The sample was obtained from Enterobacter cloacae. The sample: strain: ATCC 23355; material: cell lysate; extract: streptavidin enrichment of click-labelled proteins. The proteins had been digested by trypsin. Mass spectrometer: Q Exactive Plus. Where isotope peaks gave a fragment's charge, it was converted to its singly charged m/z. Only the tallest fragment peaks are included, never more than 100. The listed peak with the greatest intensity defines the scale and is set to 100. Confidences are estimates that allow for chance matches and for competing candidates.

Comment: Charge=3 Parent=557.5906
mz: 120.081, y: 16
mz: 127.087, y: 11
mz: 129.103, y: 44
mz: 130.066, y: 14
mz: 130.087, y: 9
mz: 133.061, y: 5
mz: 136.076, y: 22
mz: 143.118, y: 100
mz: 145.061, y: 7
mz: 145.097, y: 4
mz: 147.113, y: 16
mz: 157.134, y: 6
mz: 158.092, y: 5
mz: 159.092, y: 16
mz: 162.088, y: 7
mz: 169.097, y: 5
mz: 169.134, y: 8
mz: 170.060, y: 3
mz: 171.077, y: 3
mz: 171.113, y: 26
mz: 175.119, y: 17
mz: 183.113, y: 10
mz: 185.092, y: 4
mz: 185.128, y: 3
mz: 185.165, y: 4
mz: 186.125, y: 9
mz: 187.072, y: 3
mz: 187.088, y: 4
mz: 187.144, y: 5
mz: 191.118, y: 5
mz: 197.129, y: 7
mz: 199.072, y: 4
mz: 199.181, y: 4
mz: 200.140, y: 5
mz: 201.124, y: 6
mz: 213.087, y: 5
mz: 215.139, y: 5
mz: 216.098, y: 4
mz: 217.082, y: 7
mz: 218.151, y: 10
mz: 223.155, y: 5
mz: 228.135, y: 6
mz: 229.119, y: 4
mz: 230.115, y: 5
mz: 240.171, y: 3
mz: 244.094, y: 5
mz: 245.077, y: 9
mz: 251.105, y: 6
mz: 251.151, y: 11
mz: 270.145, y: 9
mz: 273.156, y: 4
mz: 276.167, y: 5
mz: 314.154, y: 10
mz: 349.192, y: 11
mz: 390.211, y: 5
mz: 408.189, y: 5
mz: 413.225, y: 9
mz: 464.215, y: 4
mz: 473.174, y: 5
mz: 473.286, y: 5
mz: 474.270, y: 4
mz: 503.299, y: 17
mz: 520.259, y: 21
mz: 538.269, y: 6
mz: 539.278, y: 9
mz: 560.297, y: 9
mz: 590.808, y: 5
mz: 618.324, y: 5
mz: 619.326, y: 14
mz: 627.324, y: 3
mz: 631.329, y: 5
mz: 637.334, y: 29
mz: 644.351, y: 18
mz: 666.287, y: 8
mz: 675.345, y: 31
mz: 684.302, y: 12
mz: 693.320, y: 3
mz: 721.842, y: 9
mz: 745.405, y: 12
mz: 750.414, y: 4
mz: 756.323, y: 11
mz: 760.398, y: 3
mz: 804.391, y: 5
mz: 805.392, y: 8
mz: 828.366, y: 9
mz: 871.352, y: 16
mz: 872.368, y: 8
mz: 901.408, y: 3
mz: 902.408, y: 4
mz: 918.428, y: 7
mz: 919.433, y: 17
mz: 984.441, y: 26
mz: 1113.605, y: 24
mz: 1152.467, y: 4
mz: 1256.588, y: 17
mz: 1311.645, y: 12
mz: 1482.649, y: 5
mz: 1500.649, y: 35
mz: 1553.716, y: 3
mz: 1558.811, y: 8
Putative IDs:
  GIDESGKIDYEDMAK (confident)
Molecular formula: C70H111N17O28S; Mass error: -0.3 ppm; Explained intensity: 36%; Bond coverage: 10 of 14; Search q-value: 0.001; Order not fixed by the main ion series: G1-I2, S5-K7, Y10-E11
Annotated peaks: 143.118 = a2 | 129.103 = y1-H2O | 1500.649 = y13 | 984.441 = y8 | 171.113 = b2 | 136.076 = imm. Y | 1256.588 = y11 | 147.113 = y1 | 871.352 = y7 | 349.192 = y3 | 756.323 = y6 | 218.151 = y2 | 130.087 = y1-NH3 | 201.124 = y2-NH3 | 200.140 = y2-H2O | 1482.649 = y13-H2O | 273.156 = internal SGK | 464.215 = y4 | 693.320 = y12 2+